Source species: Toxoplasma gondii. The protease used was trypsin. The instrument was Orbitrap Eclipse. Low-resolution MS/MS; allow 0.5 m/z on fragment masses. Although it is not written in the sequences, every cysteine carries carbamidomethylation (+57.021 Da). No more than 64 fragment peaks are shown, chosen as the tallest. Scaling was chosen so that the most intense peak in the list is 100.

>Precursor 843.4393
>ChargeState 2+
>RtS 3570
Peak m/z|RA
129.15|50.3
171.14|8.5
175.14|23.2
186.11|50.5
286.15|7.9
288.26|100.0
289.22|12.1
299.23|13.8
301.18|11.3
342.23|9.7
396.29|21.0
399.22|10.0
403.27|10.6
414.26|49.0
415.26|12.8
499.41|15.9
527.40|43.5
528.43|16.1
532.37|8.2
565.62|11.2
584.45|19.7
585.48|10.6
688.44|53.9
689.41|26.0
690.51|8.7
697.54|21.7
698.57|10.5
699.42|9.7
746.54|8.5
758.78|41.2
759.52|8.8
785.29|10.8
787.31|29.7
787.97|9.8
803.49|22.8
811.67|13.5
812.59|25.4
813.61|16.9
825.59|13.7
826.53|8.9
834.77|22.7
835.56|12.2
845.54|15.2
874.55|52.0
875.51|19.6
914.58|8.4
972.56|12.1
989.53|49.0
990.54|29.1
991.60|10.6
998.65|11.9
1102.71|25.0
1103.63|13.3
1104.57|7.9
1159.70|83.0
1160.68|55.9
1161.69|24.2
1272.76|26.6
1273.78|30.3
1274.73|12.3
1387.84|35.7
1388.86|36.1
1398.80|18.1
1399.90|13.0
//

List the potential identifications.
{"IGKDLGLDADGVEDIR": "confident"}

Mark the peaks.
288.26: y2, 1159.70: y11, 1160.68: y11 iso1, 688.44: y6, 874.55: y8, 989.53: y9, 414.26: b4, 527.40: b5, 758.78: y14(2+), 1388.86: y13 iso1, 1387.84: y13, 990.54: y9 iso1, 1272.76: y12, 689.41: y6 iso1, 812.59: b8, 1102.71: y10, 175.14: y1, 803.49: y7, 834.77: p-H2O(2+), 697.54: b7, 396.29: b4-H2O, 584.45: b6, 875.51: y8 iso1, 1398.80: b14, 813.61: b8 iso1, 528.43: b5 iso1, 499.41: a5, 299.23: b3, 1103.63: y10 iso1, 1399.90: b14 iso1, 415.26: b4 iso1, 972.56: y9-NH3, 998.65: b10, 403.27: y3, 698.57: b7 iso1, 171.14: b2, 532.37: y4

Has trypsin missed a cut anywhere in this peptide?
The missed-cleavage count is 1, with no cut after K3.

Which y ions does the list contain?
y1, y2, y3, y4, y6, y7, y8, y9, y10, y11, y12, y13 and y14.

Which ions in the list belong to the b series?
b2, b3, b4, b5, b6, b7, b8, b10 and b14.

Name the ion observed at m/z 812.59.
The ion observed at m/z 812.59 is b8. It represents the first 8 residues (IGKDLGLD), charge 1+.